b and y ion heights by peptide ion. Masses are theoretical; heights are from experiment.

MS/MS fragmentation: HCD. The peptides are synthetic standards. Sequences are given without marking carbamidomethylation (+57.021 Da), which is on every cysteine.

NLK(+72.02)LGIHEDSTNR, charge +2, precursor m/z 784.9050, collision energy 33
175.119;178 <y1+>
228.134;119 <b2+>
289.162;33 <y2+>
428.250;673 <b3+>
429.689;91 <y7++>
477.242;358 <y4+>
514.741;59 <y9++>
541.334;63 <b4+>
571.283;119 <y10++>
592.269;154 <y5+>
598.356;84 <b5+>
671.341;250 <y11++>
721.311;222 <y6+>
727.884;61 <y12++>
848.499;34 <b7+>
858.370;606 <y7+>
971.454;127 <y8+>
1028.476;999 <y9+>
1141.560;755 <y10+>
1179.600;32 <b10+>
1341.676;219 <y11+>

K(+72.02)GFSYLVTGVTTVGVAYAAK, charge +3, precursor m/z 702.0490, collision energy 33
147.113;507 <y1+>
218.150;279 <y2+>
258.145;423 <b2+>
289.187;158 <y3+>
384.700;120 <b6++>
405.213;127 <b3+>
452.250;207 <y4+>
523.287;186 <y5+>
655.309;152 <b5+>
679.377;999 <y7+>
768.393;523 <b6+>
778.446;388 <y8+>
867.461;210 <b7+>
879.493;224 <y9+>
980.541;628 <y10+>
1025.530;174 <b9+>
1136.631;187 <y12+>
1237.679;144 <y13+>

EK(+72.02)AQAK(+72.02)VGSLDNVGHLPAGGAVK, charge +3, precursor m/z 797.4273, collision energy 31
147.113;473 <y1+>
216.134;76 <y5++>
246.181;121 <y2+>
317.218;41 <y3+>
330.166;650 <b2+>
374.240;39 <y4+>
400.711;30 <b6++>
401.203;350 <b3+>
425.251;59 <y9++>
431.261;127 <y5+>
450.245;11 <b7++>
453.761;86 <y10++>
502.298;78 <y6+>
503.296;12 <y11++>
529.262;102 <b4+>
560.317;75 <y12++>
599.351;999 <y7+>
600.299;108 <b5+>
617.831;104 <y13++>
674.373;16 <y14++>
712.435;263 <y8+>
717.889;119 <y15++>
742.883;13 <b13++>
746.399;788 <y16++>
771.394;45 <b14++>
795.934;602 <y17++>
800.415;75 <b6+>
839.923;30 <b15++>
849.494;236 <y9+>
895.992;422 <y18++>
899.483;80 <b7+>
906.516;452 <y10+>
931.510;488 <y19++>
956.505;23 <b8+>
995.539;94 <y20++>
1005.584;69 <y11+>
1031.058;216 <y21++>
1037.532;6 <b20++>
1043.537;46 <b9+>
1119.627;125 <y12+>
1122.585;19 <b22++>
1156.621;5 <b10+>
1234.654;151 <y13+>
1347.738;59 <y14+>
1434.770;15 <y15+>
1491.791;255 <y16+>
1590.860;87 <y17+>
1862.013;23 <y19+>

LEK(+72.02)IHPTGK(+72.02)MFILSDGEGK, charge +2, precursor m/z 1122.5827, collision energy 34
147.113;101 <y1+>
204.134;512 <y2+>
243.134;102 <b2+>
390.198;342 <y4+>
443.250;999 <b3+>
505.225;121 <y5+>
592.257;351 <y6+>
693.393;400 <b5+>
705.341;337 <y7+>
965.494;84 <y9+>
1148.631;226 <b9+>
1279.672;182 <b10+>
1539.824;101 <b12+>
1551.772;221 <y14+>

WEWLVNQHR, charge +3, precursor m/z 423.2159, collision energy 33
156.593;36 <y2++>
175.119;451 <y1+>
277.643;79 <y4++>
312.178;252 <y2+>
316.129;206 <b2+>
327.178;68 <y5++>
383.720;28 <y6++>
440.236;246 <y3+>
502.208;58 <b3+>
554.279;999 <y4+>
615.293;11 <b4+>
653.348;772 <y5+>
766.432;429 <y6+>

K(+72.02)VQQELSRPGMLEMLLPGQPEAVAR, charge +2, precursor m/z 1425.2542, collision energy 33
175.119;866 <y1+>
300.192;342 <b2+>
416.262;619 <y4+>
428.250;369 <b3+>
642.357;387 <y6+>
924.490;999 <y9+>
1037.574;484 <y10+>
1041.569;433 <b8+>
1083.082;392 <y20++>
1281.698;243 <y12+>
1808.940;472 <y17+>
1926.019;364 <b16+>

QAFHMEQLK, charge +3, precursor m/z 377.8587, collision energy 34
147.113;999 <y1+>
260.197;993 <y2+>
388.255;150 <y3+>
393.202;643 <y6++>
466.737;109 <y7++>
517.298;144 <y4+>
648.339;398 <y5+>
744.313;168 <b6+>
785.397;97 <y6+>